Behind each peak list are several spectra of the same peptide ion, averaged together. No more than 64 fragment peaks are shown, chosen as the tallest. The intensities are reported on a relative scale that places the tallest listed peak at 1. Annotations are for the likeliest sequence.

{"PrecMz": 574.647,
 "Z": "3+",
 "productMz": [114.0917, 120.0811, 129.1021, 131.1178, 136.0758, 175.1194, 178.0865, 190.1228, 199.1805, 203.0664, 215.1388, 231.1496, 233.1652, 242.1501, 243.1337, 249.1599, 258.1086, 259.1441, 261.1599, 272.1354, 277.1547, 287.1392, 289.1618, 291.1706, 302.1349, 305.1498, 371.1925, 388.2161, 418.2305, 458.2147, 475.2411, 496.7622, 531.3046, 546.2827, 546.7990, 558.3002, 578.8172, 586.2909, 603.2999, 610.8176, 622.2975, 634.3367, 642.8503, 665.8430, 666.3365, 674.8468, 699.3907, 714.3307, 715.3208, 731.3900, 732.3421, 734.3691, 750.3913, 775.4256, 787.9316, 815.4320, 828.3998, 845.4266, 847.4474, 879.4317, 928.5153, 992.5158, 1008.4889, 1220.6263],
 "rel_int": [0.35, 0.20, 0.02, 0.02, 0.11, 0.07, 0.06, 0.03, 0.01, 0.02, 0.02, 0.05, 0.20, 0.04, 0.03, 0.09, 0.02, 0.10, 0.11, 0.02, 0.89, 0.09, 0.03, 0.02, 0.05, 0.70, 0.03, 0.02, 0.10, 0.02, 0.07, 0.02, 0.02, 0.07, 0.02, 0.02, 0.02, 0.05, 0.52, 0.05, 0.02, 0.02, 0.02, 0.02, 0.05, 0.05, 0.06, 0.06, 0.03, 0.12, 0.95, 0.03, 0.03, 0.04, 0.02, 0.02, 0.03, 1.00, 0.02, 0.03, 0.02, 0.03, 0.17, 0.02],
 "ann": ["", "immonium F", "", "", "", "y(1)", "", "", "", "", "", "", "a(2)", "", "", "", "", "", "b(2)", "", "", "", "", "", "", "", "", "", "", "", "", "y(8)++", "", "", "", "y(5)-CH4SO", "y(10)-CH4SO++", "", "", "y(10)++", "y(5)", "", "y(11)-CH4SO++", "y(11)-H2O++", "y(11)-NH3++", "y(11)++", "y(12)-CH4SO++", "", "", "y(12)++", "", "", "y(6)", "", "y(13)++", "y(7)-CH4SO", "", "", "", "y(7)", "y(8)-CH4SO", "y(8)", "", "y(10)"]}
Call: FLLQEVLEKQM[Oxidation]TAR
Est. probability: 0.99
Elemental formula: C76H128N20O23S
Bonds covered: 9 of 13
Protein: Uncharacterized lipoprotein YajG (yajG, P0ADA5)
Position in protein: 78-91
Residues the ladder does not order: E5-V6, Q10-A13

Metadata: The sample was obtained from Escherichia coli. The data were collected using HCD fragmentation.